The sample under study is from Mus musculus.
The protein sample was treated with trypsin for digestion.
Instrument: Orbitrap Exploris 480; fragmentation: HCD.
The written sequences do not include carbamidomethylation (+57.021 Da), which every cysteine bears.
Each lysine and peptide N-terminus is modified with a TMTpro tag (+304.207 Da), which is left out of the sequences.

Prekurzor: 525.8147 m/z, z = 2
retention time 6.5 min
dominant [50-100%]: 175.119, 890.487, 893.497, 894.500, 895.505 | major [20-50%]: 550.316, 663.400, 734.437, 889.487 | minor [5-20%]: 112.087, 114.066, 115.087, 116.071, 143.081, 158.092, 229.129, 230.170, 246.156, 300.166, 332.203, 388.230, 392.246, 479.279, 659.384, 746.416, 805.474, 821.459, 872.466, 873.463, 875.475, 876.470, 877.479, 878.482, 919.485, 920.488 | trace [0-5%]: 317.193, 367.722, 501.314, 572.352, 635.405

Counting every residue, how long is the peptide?
8 residues.

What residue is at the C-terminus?
Arginine [R].

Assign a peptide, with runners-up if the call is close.
SSALAAAR
Conf.: secure, 99%

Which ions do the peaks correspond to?
175.119: y1, 246.156: y2, 317.193: y3, 388.230: y4, 501.314: y5, 572.352: y6, 659.384: y7, 392.246: b1, 479.279: b2, 550.316: b3, 663.400: b4, 734.437: b5, 805.474: b6, 158.092: y1-NH3, 229.129: y2-NH3, 300.166: y3-NH3, 635.405: a4, 112.087: immonium R-NH3

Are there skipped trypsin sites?
Missed sites: 0.

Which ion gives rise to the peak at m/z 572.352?
Assignment for m/z 572.352: y6, i.e. the last 6 residues (ALAAAR), charge 1+.

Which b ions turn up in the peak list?
b1, b2, b3, b4, b5 and b6.